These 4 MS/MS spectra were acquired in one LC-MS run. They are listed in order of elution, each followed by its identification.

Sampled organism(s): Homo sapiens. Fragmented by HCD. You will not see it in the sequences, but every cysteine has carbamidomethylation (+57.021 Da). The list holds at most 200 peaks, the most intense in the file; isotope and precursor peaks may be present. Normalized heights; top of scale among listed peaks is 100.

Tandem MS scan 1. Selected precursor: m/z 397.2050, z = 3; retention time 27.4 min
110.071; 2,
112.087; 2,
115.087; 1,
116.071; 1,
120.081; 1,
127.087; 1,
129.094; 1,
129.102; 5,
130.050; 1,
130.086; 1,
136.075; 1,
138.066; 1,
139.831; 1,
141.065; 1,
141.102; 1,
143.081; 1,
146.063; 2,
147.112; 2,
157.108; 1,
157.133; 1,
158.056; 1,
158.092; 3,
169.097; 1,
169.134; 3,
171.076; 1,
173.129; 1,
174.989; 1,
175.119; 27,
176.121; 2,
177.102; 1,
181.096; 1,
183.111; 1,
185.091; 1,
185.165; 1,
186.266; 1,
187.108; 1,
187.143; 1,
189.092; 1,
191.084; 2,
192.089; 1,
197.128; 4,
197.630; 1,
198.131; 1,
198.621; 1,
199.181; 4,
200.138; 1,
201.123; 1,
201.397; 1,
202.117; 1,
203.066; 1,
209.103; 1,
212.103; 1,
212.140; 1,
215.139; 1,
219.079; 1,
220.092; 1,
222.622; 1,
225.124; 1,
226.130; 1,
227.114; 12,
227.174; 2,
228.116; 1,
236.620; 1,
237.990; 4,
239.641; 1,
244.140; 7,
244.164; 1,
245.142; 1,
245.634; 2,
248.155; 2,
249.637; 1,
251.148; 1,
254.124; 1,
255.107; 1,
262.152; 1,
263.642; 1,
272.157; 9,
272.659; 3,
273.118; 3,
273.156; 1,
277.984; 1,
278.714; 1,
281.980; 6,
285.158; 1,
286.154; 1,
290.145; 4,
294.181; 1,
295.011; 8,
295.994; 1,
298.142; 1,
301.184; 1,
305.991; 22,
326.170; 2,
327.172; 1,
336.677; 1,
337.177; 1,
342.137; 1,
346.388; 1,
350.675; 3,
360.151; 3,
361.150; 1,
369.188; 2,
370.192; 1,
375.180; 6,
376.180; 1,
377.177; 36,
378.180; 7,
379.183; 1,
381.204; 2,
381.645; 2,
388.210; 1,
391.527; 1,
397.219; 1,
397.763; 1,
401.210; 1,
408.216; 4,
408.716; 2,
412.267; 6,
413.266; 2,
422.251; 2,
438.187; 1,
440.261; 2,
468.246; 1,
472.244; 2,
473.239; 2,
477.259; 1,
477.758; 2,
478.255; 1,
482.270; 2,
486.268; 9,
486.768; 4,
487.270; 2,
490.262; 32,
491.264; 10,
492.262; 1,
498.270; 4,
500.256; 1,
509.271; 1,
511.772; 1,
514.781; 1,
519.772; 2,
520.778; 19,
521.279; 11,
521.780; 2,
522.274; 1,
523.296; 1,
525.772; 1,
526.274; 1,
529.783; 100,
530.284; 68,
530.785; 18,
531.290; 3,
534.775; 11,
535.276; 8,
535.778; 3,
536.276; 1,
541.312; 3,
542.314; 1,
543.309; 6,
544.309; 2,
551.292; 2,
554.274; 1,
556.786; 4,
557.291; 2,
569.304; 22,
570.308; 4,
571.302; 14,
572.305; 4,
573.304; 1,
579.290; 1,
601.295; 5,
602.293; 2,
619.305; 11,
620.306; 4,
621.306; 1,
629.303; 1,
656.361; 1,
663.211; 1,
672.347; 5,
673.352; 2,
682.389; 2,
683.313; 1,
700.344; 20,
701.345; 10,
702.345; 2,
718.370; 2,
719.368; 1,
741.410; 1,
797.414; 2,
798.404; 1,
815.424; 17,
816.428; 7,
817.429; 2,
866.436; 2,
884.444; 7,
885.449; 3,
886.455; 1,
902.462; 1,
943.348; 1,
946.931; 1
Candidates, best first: {"MSRPVELSDR": 0.99}
Modifications: none | Calculated monoisotopic mass: 1188.5921 Da | Precursor error: +0.9 ppm | Order not shown by the fragments: none
Fragment annotation:
- 112.087: immonium R-NH3
- 157.108: y1-H2O
- 158.092: y1-NH3
- 169.134: internal PV-CO
- 173.129: internal LS-CO
- 175.119: y1
- 176.121: y1 isotope
- 183.111: internal LS-H2O
- 189.092: y3++
- 191.084: a2
- 192.089: a2 isotope
- 197.128: internal PV
- 198.131: internal PV isotope
- 201.123: internal LS
- 203.066: internal SD
- 219.079: b2
- 226.130: internal SR-H2O
- 236.620: b4++
- 244.140: internal SR
- 245.142: internal SR isotope
- 245.634: y4++
- 273.118: y2-NH3
- 286.154: b5++
- 290.145: y2
- 326.170: internal PVE
- 327.172: internal PVE isotope
- 350.675: b6++
- 360.151: y3-NH3
- 375.180: b3
- 376.180: b3 isotope
- 377.177: y3
- 378.180: y3 isotope
- 379.183: y3 2nd isotope
- 391.527: precursor-NH3+++
- 408.216: y7++
- 408.716: y7++ isotope
- 440.261: internal SRPV
- 473.239: y4-NH3
- 477.259: y8-H2O++
- 477.758: y8-NH3++
- 482.270: internal RPVE
- 486.268: y8++
- 486.768: y8++ isotope
- 487.270: y8++ 2nd isotope
- 490.262: y4
- 491.264: y4 isotope
- 520.778: y9-H2O++
- 521.279: y9-H2O++ isotope
- 521.780: y9-H2O++ 2nd isotope
- 529.783: y9++
- 530.284: y9++ isotope
- 530.785: y9++ 2nd isotope
- 531.290: y9++ 3rd isotope
- 543.309: a5
- 544.309: a5 isotope
- 554.274: b5-NH3
- 571.302: b5
- 572.305: b5 isotope
- 573.304: b5 2nd isotope
- 601.295: y5-H2O
- 602.293: y5-H2O isotope
- 619.305: y5
- 620.306: y5 isotope
- 621.306: y5 2nd isotope
- 672.347: a6
- 673.352: a6 isotope
- 683.313: b6-NH3
- 700.344: b6
- 701.345: b6 isotope
- 702.345: b6 2nd isotope
- 718.370: y6
- 719.368: y6 isotope
- 797.414: y7-H2O
- 798.404: y7-NH3
- 815.424: y7
- 816.428: y7 isotope
- 817.429: y7 2nd isotope

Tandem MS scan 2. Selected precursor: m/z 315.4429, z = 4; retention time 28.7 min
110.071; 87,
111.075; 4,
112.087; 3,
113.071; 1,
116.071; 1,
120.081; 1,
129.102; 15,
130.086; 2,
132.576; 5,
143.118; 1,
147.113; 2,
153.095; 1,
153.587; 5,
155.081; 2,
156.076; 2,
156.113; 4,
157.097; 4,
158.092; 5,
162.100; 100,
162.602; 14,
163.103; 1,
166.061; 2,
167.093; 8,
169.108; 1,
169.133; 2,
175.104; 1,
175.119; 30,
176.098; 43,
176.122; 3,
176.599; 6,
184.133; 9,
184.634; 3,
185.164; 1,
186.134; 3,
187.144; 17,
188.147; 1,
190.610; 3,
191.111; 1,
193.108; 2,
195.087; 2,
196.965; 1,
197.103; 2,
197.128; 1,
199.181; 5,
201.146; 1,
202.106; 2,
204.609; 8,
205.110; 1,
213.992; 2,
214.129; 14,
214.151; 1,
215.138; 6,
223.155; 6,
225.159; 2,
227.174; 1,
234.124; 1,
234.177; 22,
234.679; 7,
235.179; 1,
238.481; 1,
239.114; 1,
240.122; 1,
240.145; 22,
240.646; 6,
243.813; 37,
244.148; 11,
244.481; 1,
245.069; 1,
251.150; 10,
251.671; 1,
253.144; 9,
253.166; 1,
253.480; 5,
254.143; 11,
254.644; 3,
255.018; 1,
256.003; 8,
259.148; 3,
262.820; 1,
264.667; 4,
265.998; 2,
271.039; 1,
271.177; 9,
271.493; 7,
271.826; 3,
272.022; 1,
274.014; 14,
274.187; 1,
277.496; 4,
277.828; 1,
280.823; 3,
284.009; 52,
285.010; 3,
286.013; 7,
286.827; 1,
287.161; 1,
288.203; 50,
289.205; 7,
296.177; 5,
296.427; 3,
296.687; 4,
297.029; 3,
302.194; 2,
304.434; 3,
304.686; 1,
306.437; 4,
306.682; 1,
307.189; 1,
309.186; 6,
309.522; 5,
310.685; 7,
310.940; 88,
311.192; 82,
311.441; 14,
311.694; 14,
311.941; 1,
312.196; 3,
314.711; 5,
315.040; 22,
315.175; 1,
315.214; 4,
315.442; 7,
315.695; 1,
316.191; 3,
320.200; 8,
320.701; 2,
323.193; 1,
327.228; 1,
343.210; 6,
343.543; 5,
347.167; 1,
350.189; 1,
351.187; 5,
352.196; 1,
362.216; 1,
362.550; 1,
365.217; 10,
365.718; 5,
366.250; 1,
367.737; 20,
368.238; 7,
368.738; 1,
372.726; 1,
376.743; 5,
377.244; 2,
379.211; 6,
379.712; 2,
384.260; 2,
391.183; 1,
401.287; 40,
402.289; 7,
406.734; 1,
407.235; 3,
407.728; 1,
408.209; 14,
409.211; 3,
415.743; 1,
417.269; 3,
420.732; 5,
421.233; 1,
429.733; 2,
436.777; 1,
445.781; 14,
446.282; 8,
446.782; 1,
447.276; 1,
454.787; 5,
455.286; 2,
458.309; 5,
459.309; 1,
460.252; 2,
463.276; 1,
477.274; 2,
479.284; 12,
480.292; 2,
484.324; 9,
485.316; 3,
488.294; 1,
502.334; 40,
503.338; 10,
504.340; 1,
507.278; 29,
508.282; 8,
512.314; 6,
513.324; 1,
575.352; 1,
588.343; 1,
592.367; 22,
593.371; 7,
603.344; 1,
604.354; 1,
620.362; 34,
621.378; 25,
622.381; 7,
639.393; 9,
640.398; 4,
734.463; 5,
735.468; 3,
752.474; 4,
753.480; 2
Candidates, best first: {"RGHGVLHTLIR": 0.99}
Modifications: none | Calculated monoisotopic mass: 1257.7418 Da | Precursor error: +0.5 ppm | Order not shown by the fragments: R1-G2
Fragment annotation:
- 110.071: immonium H
- 111.075: immonium H isotope
- 112.087: immonium R-NH3
- 129.102: internal GV-CO
- 157.097: internal GV
- 158.092: y1-NH3
- 167.093: b3-H2O++
- 175.119: y1
- 176.098: b3++
- 176.122: y1 isotope
- 176.599: b3++ isotope
- 186.134: a2
- 187.144: internal TL-CO
- 188.147: internal TL-CO isotope
- 195.087: internal GH
- 197.103: b2-NH3
- 197.128: internal TL-H2O
- 199.181: internal LI-CO
- 201.146: y3++
- 204.609: b4++
- 205.110: b4++ isotope
- 214.129: b2
- 215.138: internal TL
- 223.155: internal LH-CO
- 227.174: internal LI
- 239.114: internal HT
- 251.150: internal LH
- 251.671: y4++
- 253.144: b7+++
- 253.480: b7+++ isotope
- 254.143: b5++
- 254.644: b5++ isotope
- 271.177: y2-NH3
- 286.827: b8+++
- 287.161: b8+++ isotope
- 288.203: y2
- 289.205: y2 isotope
- 310.685: b6++
- 310.940: precursor-H2O++++
- 311.192: precursor-H2O++++ isotope
- 311.441: precursor-H2O++++ 2nd isotope
- 311.694: precursor-H2O++++ 3rd isotope
- 315.442: precursor++++
- 315.695: precursor++++ isotope
- 320.200: y5++
- 320.701: y5++ isotope
- 323.193: a3
- 351.187: b3
- 352.196: internal LHT
- 362.216: b10+++
- 362.550: b10+++ isotope
- 367.737: y6-H2O++
- 368.238: y6-H2O++ isotope
- 368.738: y6-H2O++ 2nd isotope
- 376.743: y6++
- 377.244: y6++ isotope
- 379.211: b7++
- 379.712: b7++ isotope
- 384.260: y3-NH3
- 391.183: b4-NH3
- 401.287: y3
- 402.289: y3 isotope
- 408.209: b4
- 409.211: b4 isotope
- 417.269: y7-H2O++
- 420.732: b8-H2O++
- 421.233: b8-H2O++ isotope
- 429.733: b8++
- 445.781: y8-H2O++
- 446.282: y8-H2O++ isotope
- 446.782: y8-H2O++ 2nd isotope
- 454.787: y8++
- 455.286: y8++ isotope
- 477.274: b9-H2O++
- 479.284: a5
- 480.292: a5 isotope
- 484.324: y4-H2O
- 502.334: y4
- 503.338: y4 isotope
- 504.340: y4 2nd isotope
- 507.278: b5
- 508.282: b5 isotope
- 592.367: a6
- 593.371: a6 isotope
- 620.362: b6
- 621.378: y5-H2O
- 622.381: y5-H2O isotope
- 639.393: y5
- 640.398: y5 isotope
- 734.463: y6-H2O
- 735.468: y6-H2O isotope
- 752.474: y6
- 753.480: y6 isotope

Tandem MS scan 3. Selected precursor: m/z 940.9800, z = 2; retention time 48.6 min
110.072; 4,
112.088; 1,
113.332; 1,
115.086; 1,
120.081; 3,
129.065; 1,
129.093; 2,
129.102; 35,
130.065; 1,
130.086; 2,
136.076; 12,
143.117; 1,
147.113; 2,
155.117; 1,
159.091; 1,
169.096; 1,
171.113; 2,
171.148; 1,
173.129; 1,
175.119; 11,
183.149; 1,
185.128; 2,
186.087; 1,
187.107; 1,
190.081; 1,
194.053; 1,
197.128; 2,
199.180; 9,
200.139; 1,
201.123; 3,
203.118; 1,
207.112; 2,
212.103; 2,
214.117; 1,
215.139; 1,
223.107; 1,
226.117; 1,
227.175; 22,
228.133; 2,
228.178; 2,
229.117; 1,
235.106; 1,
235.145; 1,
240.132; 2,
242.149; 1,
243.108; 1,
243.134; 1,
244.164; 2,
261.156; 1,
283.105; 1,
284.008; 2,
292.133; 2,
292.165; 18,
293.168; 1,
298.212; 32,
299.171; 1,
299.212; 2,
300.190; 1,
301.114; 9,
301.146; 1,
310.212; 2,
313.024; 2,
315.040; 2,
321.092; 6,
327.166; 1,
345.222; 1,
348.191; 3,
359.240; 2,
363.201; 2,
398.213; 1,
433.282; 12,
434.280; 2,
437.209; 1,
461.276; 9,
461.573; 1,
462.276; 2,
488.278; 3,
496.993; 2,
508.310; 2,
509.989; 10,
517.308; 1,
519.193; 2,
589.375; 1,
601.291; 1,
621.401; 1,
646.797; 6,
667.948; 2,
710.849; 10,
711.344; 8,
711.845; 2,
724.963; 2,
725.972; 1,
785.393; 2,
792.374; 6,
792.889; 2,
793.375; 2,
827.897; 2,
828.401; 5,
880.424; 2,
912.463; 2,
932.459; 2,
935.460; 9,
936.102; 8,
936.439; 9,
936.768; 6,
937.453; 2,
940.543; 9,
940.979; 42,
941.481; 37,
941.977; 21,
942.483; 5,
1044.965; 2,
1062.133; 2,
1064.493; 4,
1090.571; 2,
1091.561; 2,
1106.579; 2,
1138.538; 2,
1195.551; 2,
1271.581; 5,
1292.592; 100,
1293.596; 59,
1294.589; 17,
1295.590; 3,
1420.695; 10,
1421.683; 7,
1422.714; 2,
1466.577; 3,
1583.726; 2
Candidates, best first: {"LLAYKPMEGNFEEIAR": 0.99}
Modifications: none | Calculated monoisotopic mass: 1879.9502 Da | Precursor error: -2.5 ppm | Order not shown by the fragments: G9-E12, I14-A15
Fragment annotation:
- 112.088: immonium R-NH3
- 120.081: immonium F
- 136.076: immonium Y
- 175.119: y1
- 185.128: internal LA
- 199.180: a2
- 207.112: internal AY-CO
- 215.139: internal EI-CO
- 227.175: b2
- 228.178: b2 isotope
- 235.106: internal AY
- 243.134: internal EI
- 283.105: internal EGN-H2O
- 292.165: internal YK
- 293.168: internal YK isotope
- 298.212: b3
- 299.212: b3 isotope
- 301.114: internal EGN
- 348.191: internal LAY
- 359.240: y3
- 363.201: internal AYK
- 433.282: a4
- 461.276: b4
- 462.276: b4 isotope
- 488.278: y4
- 589.375: b5
- 646.797: y11++
- 710.849: y12++
- 711.344: y12++ isotope
- 711.845: y12++ 2nd isotope
- 792.374: y13++
- 827.897: y14++
- 932.459: precursor-NH3++
- 935.460: y8
- 940.979: precursor++
- 941.481: precursor++ isotope
- 941.977: precursor++ 2nd isotope
- 942.483: precursor++ 3rd isotope
- 1064.493: y9
- 1195.551: y10
- 1292.592: y11
- 1293.596: y11 isotope
- 1294.589: y11 2nd isotope
- 1295.590: y11 3rd isotope
- 1420.695: y12
- 1583.726: y13

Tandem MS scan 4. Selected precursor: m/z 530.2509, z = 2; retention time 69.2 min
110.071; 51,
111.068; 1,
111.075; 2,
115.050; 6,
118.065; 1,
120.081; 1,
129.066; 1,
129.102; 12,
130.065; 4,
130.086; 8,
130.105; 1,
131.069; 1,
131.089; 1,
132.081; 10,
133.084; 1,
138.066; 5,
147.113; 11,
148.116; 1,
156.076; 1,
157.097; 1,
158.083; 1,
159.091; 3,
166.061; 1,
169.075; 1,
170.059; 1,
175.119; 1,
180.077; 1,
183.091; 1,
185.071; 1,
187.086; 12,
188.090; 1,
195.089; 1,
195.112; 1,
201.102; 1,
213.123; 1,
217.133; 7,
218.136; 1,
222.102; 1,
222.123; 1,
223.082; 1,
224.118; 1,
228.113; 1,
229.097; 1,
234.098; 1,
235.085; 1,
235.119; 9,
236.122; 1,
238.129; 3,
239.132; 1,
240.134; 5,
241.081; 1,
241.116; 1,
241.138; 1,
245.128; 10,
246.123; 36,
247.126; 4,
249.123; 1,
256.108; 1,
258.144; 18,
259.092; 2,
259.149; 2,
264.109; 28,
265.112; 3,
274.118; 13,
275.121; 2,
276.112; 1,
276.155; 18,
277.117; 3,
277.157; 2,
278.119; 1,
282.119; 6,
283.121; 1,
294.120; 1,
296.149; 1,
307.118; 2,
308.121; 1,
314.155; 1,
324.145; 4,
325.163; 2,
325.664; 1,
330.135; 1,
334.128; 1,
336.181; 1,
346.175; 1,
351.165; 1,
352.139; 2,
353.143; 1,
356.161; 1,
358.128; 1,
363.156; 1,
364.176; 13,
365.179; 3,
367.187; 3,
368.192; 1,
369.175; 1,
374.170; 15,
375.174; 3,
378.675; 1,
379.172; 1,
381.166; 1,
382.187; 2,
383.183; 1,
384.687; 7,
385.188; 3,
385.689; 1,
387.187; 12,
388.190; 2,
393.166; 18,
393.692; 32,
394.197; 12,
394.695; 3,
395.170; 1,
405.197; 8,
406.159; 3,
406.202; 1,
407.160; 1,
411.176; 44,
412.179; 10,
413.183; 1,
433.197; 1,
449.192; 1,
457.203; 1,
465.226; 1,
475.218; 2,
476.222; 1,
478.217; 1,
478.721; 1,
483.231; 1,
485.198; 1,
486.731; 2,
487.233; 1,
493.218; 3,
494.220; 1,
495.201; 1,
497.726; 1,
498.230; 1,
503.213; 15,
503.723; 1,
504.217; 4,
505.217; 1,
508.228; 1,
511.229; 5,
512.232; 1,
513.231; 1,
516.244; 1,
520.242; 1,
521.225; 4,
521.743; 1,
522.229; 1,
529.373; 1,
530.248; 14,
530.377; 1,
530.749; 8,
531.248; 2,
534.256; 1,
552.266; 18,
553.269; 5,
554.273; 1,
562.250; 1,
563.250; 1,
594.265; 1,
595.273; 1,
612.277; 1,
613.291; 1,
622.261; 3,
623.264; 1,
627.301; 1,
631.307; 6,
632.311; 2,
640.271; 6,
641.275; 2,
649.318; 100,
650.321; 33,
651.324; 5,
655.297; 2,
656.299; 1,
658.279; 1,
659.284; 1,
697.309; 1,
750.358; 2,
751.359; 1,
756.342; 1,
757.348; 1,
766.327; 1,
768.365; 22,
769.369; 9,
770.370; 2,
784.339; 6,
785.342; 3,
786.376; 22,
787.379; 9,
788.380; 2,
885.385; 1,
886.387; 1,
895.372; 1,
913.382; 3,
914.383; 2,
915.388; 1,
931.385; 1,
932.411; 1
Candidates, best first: {"SWHPFEEK": 0.99}
Modifications: none | Calculated monoisotopic mass: 1058.4821 Da | Precursor error: +4.8 ppm | Order not shown by the fragments: none
Fragment annotation:
- 110.071: immonium H
- 111.075: immonium H isotope
- 120.081: immonium F
- 129.102: y1-H2O
- 130.086: y1-NH3
- 130.105: y1-H2O isotope
- 131.089: y1-NH3 isotope
- 147.113: y1
- 148.116: y1 isotope
- 159.091: immonium W
- 217.133: internal PF-CO
- 218.136: internal PF-CO isotope
- 235.119: internal HP
- 236.122: internal HP isotope
- 241.081: internal EE-H2O
- 245.128: internal PF
- 246.123: a2
- 247.126: a2 isotope
- 249.123: internal FE-CO
- 256.108: b2-H2O
- 258.144: y2-H2O
- 259.092: internal EE
- 259.149: y2-H2O isotope
- 274.118: b2
- 275.121: b2 isotope
- 276.155: y2
- 277.117: internal FE
- 277.157: y2 isotope
- 278.119: internal FE isotope
- 296.149: internal WH-CO
- 324.145: internal WH
- 325.163: y5++
- 325.664: y5++ isotope
- 356.161: internal PFE-H2O
- 374.170: internal PFE
- 375.174: internal PFE isotope
- 382.187: internal HPF
- 383.183: a3
- 384.687: y6-H2O++
- 385.188: y6-H2O++ isotope
- 385.689: y6-H2O++ 2nd isotope
- 387.187: y3-H2O
- 388.190: y3-H2O isotope
- 393.166: b3-H2O
- 393.692: y6++
- 394.197: y6++ isotope
- 394.695: y6++ 2nd isotope
- 405.197: y3
- 406.159: internal FEE
- 406.202: y3 isotope
- 407.160: internal FEE isotope
- 411.176: b3
- 412.179: b3 isotope
- 413.183: b3 2nd isotope
- 478.217: y7-NH3++
- 478.721: y7-NH3++ isotope
- 486.731: y7++
- 487.233: y7++ isotope
- 503.213: internal PFEE
- 504.217: internal PFEE isotope
- 505.217: internal PFEE 2nd isotope
- 508.228: b4
- 511.229: internal HPFE
- 512.232: internal HPFE isotope
- 513.231: internal HPFE 2nd isotope
- 530.248: precursor++
- 530.749: precursor++ isotope
- 531.248: precursor++ 2nd isotope
- 534.256: y4-H2O
- 552.266: y4
- 553.269: y4 isotope
- 554.273: y4 2nd isotope
- 627.301: a5
- 631.307: y5-H2O
- 632.311: y5-H2O isotope
- 649.318: y5
- 650.321: y5 isotope
- 651.324: y5 2nd isotope
- 655.297: b5
- 656.299: b5 isotope
- 756.342: a6
- 757.348: a6 isotope
- 766.327: b6-H2O
- 768.365: y6-H2O
- 769.369: y6-H2O isotope
- 770.370: y6-H2O 2nd isotope
- 784.339: b6
- 785.342: b6 isotope
- 786.376: y6
- 787.379: y6 isotope
- 788.380: y6 2nd isotope
- 885.385: a7
- 886.387: a7 isotope
- 895.372: b7-H2O
- 913.382: b7
- 914.383: b7 isotope
- 915.388: b7 2nd isotope